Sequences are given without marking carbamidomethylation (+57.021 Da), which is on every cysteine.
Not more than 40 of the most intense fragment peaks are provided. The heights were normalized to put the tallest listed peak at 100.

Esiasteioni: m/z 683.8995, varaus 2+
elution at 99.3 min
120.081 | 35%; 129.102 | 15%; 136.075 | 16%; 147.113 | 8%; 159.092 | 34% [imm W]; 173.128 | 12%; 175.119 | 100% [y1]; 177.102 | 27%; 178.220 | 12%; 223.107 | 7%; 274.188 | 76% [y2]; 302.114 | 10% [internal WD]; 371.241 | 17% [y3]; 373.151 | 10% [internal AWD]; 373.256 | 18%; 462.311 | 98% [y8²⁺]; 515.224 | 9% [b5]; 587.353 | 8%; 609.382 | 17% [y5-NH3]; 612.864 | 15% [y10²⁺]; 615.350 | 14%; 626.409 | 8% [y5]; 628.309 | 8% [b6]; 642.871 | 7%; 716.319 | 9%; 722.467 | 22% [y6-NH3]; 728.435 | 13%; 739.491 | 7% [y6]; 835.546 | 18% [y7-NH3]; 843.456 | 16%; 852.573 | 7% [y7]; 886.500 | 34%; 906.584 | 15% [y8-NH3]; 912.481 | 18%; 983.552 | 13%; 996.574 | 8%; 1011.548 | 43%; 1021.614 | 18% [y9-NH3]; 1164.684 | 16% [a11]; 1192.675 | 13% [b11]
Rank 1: AAWDALIVRPVR
P(correct): 99%
Also possible: -
Elemental formula: C63H103N19O15
Theoretical neutral mass: 1365.7881 Da
Precursor error: -2.7 ppm
Share of listed intensity explained: 61%
Bond coverage: 8 of 11
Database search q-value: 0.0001
From protein: ADP-dependent glucokinase (ADPGK, Q9BRR6)
Protein positions: 59-70
Species: Homo sapiens
Specificity: one end was not made by the enzyme
Stretches of unproven order: W3-D4, V8-R9

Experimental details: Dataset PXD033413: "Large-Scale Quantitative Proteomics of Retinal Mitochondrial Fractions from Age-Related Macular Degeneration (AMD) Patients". Organism of origin: Homo sapiens. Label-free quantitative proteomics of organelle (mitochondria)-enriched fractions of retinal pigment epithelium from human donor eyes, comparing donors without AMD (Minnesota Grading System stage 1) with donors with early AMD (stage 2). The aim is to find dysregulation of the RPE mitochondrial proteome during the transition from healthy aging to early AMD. Sample details: material: retinal pigment epithelium, organelle-enriched fraction; clinical group: early AMD (Minnesota Grading System stage 2). Proteins were proteolysed with trypsin. These spectra were measured on Orbitrap Fusion Lumos.